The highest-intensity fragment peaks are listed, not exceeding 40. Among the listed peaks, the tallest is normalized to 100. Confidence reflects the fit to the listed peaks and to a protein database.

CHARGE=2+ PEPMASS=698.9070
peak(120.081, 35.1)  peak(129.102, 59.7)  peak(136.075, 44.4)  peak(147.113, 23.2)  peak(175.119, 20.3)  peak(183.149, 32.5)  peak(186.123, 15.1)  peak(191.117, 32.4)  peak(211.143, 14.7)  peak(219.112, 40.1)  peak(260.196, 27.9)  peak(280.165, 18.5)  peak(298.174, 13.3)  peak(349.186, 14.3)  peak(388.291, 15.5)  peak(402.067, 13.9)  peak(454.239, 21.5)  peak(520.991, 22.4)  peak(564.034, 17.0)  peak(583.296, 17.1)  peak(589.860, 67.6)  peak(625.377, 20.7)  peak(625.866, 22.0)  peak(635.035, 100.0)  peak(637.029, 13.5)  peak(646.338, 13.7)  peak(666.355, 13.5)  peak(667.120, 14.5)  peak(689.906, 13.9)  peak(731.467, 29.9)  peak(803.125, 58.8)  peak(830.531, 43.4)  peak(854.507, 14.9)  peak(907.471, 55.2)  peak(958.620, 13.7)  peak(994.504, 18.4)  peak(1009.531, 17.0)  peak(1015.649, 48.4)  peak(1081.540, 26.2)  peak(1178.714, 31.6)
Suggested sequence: FAYGKVTLEKLK
Confidence in the match: strong
Elemental formula: C67H109N15O17
Theoretical neutral mass: 1395.8126 Da
Share of listed intensity explained: 55%
Backbone bonds with an ion: 9 of 11
Species: Homo sapiens
Measured neutral mass: 1395.799 Da
Order taken from the database: T7-E9
Matched peaks: 589.860 y10(2+); 129.102 y1-18; 1015.649 y9; 136.075 immonium Y; 830.531 y7; 219.112 b2; 120.081 immonium F; 191.117 a2; 1178.714 y10; 731.467 y6; 260.196 y2; 147.113 y1; 625.866 b11(2+); 625.377 y11(2+); 1009.531 b9; 388.291 y3; 186.123 int GK; 349.186 int YGK; 689.906 parent-18(2+); 958.620 y8; 666.355 b6

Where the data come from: Species sampled: Homo sapiens. The protease here was trypsin. Fragmentation used: HCD.